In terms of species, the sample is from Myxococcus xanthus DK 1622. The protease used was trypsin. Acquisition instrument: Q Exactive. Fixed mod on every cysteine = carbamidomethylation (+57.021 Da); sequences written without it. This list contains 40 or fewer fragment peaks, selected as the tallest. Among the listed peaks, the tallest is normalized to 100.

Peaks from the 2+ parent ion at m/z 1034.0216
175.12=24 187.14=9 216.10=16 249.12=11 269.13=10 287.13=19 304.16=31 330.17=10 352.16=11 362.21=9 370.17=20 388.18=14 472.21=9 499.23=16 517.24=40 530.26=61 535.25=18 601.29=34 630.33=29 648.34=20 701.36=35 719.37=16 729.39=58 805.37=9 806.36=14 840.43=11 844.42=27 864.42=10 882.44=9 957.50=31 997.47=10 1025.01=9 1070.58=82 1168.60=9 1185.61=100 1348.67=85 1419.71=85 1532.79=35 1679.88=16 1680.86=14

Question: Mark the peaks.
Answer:
y1 +R: 175.12
y2 +E: 304.16
y4 +PE: 530.26
y5 +A: 601.29
y6 +K: 729.39
y7 +D: 844.42
y8 +I: 957.50
y9 +L: 1070.58
y10 +D: 1185.61
y11 +Y: 1348.67
y12 +A: 1419.71
y13 +L: 1532.79
y14 +F: 1679.88
y14++: 840.43
b3 +TGG: 216.10
b4 +A: 287.13
b5 +T: 388.18
b6 +F: 535.25
b7 +L: 648.34
b8 +A: 719.37
b9 +Y: 882.44
b10 +D: 997.47
b4-H2O: 269.13
b5-H2O: 370.17
b6-H2O: 517.24
b7-H2O: 630.33
b8-H2O: 701.36
b9-H2O: 864.42
p-H2O++: 1025.01
int. TF: 249.12
int. TFL: 362.21

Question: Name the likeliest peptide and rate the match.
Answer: TGGATFLAYDLIDKAPEER
Certainty: 99%

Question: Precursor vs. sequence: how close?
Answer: The calculated m/z equals 1034.0233; accordingly, the error equals -1.6 ppm.

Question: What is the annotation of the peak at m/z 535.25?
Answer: The ion b6 gives the peak at m/z 535.25; it corresponds to the first 6 residues (TGGATF), charge 1+.